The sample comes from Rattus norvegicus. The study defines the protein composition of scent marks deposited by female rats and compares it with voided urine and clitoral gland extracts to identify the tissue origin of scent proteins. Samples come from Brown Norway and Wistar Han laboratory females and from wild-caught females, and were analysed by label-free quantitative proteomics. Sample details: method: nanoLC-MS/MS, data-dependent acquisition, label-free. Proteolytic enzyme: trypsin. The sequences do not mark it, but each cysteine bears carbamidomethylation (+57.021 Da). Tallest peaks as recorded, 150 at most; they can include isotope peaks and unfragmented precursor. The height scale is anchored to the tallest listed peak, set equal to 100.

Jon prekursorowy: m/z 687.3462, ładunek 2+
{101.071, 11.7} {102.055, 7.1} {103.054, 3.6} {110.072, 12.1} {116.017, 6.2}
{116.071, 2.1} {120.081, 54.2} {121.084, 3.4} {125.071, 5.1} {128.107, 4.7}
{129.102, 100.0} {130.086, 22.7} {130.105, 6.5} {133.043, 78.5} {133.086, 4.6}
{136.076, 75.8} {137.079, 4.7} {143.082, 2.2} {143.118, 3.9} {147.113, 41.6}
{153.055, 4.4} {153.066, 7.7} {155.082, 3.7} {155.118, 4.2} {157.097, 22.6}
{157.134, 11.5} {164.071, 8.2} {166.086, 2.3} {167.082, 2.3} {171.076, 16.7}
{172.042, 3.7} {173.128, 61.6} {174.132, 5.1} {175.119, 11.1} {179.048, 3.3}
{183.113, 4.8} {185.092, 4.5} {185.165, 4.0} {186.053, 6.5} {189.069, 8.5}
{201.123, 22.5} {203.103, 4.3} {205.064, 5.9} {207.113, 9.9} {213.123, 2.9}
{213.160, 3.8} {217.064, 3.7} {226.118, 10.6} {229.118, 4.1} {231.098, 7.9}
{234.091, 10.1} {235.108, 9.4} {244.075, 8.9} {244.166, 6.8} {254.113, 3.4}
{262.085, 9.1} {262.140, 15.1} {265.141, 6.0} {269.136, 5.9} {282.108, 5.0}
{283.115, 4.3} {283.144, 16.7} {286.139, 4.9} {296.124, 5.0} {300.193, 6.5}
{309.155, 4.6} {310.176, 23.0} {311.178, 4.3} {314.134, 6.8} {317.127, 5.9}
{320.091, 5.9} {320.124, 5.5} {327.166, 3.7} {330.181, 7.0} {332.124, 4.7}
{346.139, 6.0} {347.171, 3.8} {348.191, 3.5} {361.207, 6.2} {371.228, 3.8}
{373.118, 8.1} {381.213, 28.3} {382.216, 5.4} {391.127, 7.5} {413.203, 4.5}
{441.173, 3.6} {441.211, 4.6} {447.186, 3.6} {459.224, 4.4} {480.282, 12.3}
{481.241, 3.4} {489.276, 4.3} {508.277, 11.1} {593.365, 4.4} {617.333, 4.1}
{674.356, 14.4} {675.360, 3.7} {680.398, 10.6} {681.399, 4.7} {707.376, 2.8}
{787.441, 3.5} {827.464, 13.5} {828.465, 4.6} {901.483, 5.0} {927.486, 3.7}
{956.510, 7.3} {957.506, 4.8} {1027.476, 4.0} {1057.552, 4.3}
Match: GVCTEFSLVAYK
Certainty: fairly confident, 90%
Modified residues: only the fixed ones | Formula: C62H96N14O19S | Precursor mass error: +5.9 ppm | Cleavages seen: 10 of 11 | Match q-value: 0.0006 | Observed mass: 1372.678 Da | Order not fixed by the main ion series: G1-V2
Labelled peaks: immonium E (102.055) | immonium F (120.081) | immonium F M+1 (121.084) | a2 (129.102) | y1-NH3 (130.086) | a2 M+1 (130.105) | immonium C(cam) (133.043) | immonium Y (136.076) | immonium Y M+1 (137.079) | y1 (147.113) | b2 (157.097) | SLV internal (300.193) | y2 (310.176) | y2 M+1 (311.178) | b3 (317.127) | FSL-H2O internal (330.181) | FSL internal (348.191) | SLVA internal (371.228) | CTE-H2O internal (373.118) | y3 (381.213) | y3 M+1 (382.216) | CTE internal (391.127) | y4 (480.282) | y5 (593.365) | y6 (680.398) | y6 M+1 (681.399) | y7 (827.464) | y7 M+1 (828.465) | y8 (956.510) | y8 M+1 (957.506) | y9 (1057.552)